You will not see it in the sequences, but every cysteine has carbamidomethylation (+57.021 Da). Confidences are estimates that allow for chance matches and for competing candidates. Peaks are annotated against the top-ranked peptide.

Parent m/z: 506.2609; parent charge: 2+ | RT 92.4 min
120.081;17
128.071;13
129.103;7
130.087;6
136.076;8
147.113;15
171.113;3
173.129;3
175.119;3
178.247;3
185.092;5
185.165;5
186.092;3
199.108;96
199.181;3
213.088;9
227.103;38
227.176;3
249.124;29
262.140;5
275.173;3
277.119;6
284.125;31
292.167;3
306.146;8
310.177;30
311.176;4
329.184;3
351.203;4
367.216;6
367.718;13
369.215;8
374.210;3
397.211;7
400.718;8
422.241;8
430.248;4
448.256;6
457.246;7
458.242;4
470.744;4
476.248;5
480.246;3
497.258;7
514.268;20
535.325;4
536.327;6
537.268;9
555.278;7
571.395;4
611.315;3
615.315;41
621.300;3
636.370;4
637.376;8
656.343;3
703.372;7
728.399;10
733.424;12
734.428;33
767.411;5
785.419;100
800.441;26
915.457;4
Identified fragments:
147.113 → y1
310.177 → y2
457.246 → y3
514.268 → y4
615.315 → y5
728.399 → y6
785.419 → y7
227.103 → b2
284.125 → b3
397.211 → b4
555.278 → b6
129.103 → y1-H2O
130.087 → y1-NH3
292.167 → y2-H2O
249.124 → y4-NH3++
767.411 → y7-H2O
480.246 → b5-H2O
537.268 → b6-H2O
199.108 → a2
369.215 → a4
497.258 → prec-H2O++
171.113 → GL internal
306.146 → TGF internal
329.184 → GLTG internal
120.081 → immonium F
136.076 → immonium Y
Rank 1: [Delta:H(2)C(2)]-AEGLTGFYK (0.75)
Measured neutral mass: 1010.507 Da

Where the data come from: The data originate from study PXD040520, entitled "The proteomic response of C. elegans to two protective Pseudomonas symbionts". The material is from Caenorhabditis elegans. Recorded for this sample: material: whole body; genotype: wild type; treatment: Escherichia coli OP50 (control); time: 12 h post L4 (young adult); medium: peptone-free medium plates. Proteolytic enzyme: trypsin. Recorded with HCD fragmentation (instrument: Orbitrap Fusion Lumos).